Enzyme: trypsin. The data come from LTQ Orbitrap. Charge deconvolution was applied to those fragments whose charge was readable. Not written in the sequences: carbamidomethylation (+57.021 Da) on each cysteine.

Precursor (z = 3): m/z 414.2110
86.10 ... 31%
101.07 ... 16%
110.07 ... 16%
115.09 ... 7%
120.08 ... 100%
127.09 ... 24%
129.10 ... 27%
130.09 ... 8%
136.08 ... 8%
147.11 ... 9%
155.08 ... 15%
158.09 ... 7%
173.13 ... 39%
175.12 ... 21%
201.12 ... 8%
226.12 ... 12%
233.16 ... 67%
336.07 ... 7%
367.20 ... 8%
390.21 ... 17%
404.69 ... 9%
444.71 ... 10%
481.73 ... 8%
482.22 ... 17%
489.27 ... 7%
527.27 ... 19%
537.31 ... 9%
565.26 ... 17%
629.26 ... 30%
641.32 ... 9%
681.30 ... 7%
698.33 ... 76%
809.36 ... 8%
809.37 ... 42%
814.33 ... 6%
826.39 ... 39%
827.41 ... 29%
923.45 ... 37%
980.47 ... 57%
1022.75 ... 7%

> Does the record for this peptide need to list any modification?
No modifications to list.

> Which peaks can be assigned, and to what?
86.10: imm L/I
101.07: imm Q
110.07: imm H
120.08: imm F
127.09: internal-GP-CO
155.08: internal-GP
158.09: y1-NH3
175.12: y1
226.12: internal-PQ
233.16: a2
390.21: y3
404.69: y7-H2O 2+
481.73: y9-H2O 2+
482.22: y9-NH3 2+
527.27: y4
641.32: y5
681.30: y6-NH3
698.33: y6
809.36: y7-NH3
826.39: y7
923.45: y8
980.47: y9

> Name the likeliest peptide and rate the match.
FIGPQGNHSQR, probability 99%

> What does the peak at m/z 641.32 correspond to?
m/z 641.32 is labelled y5, which refers to the last 5 residues (NHSQR), charge 1+.

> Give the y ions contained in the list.
y1, y3, y4, y5, y6, y7, y8 and y9.

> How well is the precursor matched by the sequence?
The computed m/z is 414.2109; the error is therefore +0.2 ppm.

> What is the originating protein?
Oligopeptide/dipeptide ABC transporter, periplasmic peptide-binding protein, putative (TDE_0985, Q73P15), residues 103 to 113.